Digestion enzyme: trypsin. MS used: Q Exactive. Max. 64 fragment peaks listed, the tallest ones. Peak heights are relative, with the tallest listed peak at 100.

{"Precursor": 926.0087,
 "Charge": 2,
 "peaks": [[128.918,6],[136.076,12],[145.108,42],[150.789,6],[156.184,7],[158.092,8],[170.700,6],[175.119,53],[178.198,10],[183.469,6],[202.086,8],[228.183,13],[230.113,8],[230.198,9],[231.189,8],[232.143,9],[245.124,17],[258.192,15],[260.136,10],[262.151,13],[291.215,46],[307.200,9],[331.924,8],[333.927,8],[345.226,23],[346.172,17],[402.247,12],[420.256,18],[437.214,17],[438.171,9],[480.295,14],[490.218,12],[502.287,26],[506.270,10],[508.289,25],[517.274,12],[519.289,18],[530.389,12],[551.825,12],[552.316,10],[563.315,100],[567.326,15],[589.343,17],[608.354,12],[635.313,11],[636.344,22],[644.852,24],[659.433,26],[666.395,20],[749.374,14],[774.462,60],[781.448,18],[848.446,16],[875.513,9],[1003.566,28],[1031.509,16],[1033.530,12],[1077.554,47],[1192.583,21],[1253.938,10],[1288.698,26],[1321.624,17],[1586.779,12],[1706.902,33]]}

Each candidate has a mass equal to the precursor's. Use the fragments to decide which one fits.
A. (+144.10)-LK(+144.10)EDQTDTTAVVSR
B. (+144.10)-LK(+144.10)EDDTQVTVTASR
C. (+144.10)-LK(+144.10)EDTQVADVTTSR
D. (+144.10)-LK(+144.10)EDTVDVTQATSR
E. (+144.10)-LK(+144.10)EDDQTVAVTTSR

Selected: C, (+144.10)-LK(+144.10)EDTQVADVTTSR.

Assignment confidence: 99%
Annotation:
mz,ion
175.119,y1
262.151,y2
563.315,y5
749.374,y7
848.446,y8
1077.554,y10
1192.583,y11
1321.624,y12
258.192,b1
530.389,b2
659.433,b3
774.462,b4
875.513,b5
1003.566,b6
551.825,b7++
1288.698,b9
644.852,b9++
158.092,y1-NH3
245.124,y2-NH3
346.172,y3-NH3
636.344,b9-NH3++
230.198,a1
230.113,int(TQ)
402.247,int(K(+144.10)E)
517.274,int(K(+144.10)ED)
145.108,tag ion